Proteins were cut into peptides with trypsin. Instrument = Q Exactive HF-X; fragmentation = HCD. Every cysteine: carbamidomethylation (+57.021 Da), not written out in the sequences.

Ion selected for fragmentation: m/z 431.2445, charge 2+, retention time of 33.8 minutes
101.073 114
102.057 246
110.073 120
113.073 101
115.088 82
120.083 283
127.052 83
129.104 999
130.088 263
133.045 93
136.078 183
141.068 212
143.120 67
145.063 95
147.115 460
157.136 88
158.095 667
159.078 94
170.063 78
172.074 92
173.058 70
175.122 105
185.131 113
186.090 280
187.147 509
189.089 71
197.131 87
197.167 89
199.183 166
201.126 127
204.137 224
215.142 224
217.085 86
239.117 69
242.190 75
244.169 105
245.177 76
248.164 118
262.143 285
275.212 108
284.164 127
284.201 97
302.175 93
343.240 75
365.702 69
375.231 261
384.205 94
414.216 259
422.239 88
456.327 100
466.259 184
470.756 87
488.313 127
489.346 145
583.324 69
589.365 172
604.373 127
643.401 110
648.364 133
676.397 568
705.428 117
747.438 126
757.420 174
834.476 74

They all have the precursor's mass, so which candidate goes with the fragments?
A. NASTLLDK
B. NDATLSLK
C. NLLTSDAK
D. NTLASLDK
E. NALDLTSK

(A)

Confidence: confident, 99%
Ion assignments: 129.104 [y1-H2O], 158.095 [a2], 676.397 [y6], 147.115 [y1], 262.143 [y2], 186.090 [b2], 130.088 [y1-NH3], 375.231 [y3], 589.365 [y5], 284.164 [internal STL-H2O], 488.313 [y4], 747.438 [y7], 302.175 [internal STL], 422.239 [prec-H2O++]
Probable co-eluting peptide: KITLETDTLKK, charge 3, m/z 430.60; its peaks: 242.190 [b2], 275.212 [y2], 343.240 [b3], 456.327 [b4], 489.346 [y4], 604.373 [y5], 705.428 [y6]